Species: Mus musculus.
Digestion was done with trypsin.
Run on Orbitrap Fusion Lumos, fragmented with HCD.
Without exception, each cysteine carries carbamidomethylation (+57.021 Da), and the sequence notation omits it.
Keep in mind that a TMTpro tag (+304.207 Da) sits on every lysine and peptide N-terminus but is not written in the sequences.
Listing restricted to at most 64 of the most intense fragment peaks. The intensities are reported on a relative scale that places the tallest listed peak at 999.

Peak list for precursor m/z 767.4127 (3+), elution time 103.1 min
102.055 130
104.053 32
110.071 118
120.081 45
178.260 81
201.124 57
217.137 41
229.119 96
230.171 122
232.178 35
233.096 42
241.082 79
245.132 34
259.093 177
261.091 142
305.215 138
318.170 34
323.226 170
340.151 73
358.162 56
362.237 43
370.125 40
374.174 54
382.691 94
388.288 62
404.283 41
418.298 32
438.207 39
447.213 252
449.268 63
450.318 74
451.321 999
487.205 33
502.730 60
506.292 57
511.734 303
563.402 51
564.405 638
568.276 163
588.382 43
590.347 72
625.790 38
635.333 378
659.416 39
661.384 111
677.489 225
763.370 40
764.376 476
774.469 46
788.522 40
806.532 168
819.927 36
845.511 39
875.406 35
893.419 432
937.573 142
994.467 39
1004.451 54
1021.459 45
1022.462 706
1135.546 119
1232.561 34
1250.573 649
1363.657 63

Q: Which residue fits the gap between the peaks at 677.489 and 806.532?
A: Gap: 129.043 | Match: glutamate (E) | Residue mass: 129.043

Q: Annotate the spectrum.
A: 102.055 -> imm E; 104.053 -> imm M; 201.124 -> int. ID-CO; 217.137 -> int. IM-CO; 229.119 -> int. ID; 233.096 -> int. ME-CO; 241.082 -> int. EE-H2O; 245.132 -> int. IM; 259.093 -> int. EE; 261.091 -> int. ME; 305.215 -> intact tag; 340.151 -> int. EID-H2O; 358.162 -> int. EID; 362.237 -> b1; 374.174 -> int. IME; 449.268 -> b2; 451.321 -> y1; 487.205 -> int. EEID; 506.292 -> b3; 564.405 -> y2; 635.333 -> b4; 677.489 -> y3; 764.376 -> b5; 788.522 -> y4-H2O; 806.532 -> y4; 875.406 -> b6-H2O; 893.419 -> b6; 937.573 -> y5; 994.467 -> a7; 1004.451 -> b7-H2O; 1022.462 -> b7; 1135.546 -> b8; 1232.561 -> b9-H2O; 1250.573 -> b9; 1363.657 -> b10

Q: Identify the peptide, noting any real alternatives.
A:
1. GSGEEEEIDIMELLK: 0.99

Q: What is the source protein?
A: Titin (Ttn, A2ASS6), residues 9458 to 9472.

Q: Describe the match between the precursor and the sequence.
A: The mass error is +2.1 ppm, as the calculated m/z is 767.4111.